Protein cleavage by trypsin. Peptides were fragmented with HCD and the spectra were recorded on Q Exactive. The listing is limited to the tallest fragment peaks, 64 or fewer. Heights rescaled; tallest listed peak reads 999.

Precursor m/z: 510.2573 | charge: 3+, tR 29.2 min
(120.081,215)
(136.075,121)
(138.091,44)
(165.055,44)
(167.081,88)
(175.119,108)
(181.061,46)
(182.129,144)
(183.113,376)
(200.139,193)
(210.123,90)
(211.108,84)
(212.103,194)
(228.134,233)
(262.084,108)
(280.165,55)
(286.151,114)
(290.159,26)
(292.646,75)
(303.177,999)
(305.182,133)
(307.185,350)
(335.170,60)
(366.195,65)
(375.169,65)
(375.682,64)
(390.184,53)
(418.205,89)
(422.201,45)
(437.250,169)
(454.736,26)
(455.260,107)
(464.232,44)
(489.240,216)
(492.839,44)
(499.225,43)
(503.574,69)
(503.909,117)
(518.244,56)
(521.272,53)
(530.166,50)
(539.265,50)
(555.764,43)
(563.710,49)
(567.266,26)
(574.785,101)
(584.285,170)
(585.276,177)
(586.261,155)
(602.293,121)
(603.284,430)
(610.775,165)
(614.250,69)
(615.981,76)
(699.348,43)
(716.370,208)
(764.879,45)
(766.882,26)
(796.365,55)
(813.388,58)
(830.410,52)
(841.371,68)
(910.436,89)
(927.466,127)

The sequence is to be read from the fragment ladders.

The precursor, m/z 510.2573 with charge state 3+, has neutral mass 1527.750 Da.

y ladder (C-terminus first), start = water + proton (19.018):
y1 175.119: +156.101 = R
y2 303.177: +128.058 = Q
y3 418.205: +115.028 = D
y4 489.240: +71.035 = A
y5 603.284: +114.044 = N
y6 716.370: +113.086 = L/I
y7 830.410: +114.040 = N
y8 927.466: +97.056 = P
Gap from the last y ion to MH+: 601.29 = an unread stretch

Reading the b ions from the N-terminus, with a proton (1.007) as the start:
b2 228.134: +227.127 = a gap consistent with A + R, or L/I + N, or Q + V
b4 455.260: +227.126 = a gap consistent with A + R, or L/I + N, or Q + V
b5 602.293: +147.033 = M(+15.99)
b6 699.348: +97.055 = P
b7 813.388: +114.040 = N

Sequence with mass gaps: (227.127 Da)(227.126 Da)M(+15.99)PNLNADQR. Leu and Ile weigh the same, so both are written L.

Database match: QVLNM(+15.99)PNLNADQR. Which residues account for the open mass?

- QV: calculated 227.127, observed 227.127
- LN: calculated 227.127, observed 227.126
Total: 1527.746 Da calculated, 1527.750 Da from the precursor.

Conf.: very strong, 99%
Annotation: y1 +R at 175.119; y2 +Q at 303.177; y3 +D at 418.205; y4 +A at 489.240; y5 +N at 603.284; y6 +L at 716.370; y7 +N at 830.410; y8 +P at 927.466; y8^2+ at 464.232; b2 +QV at 228.134; b4 +LN at 455.260; b5 +M(+15.99) at 602.293; b6 +P at 699.348; b7 +N at 813.388; y2-17 at 286.151; y5-17 at 586.261; y8-17 at 910.436; b2-18 at 210.123; b2-17 at 211.108; b4-18 at 437.250; b5-18 at 584.285; b7-17 at 796.365; a2 at 200.139; parent^2+ at 764.879; int(PN) at 212.103; int(NM(+15.99)) at 262.084; int(LNM(+15.99)) at 375.169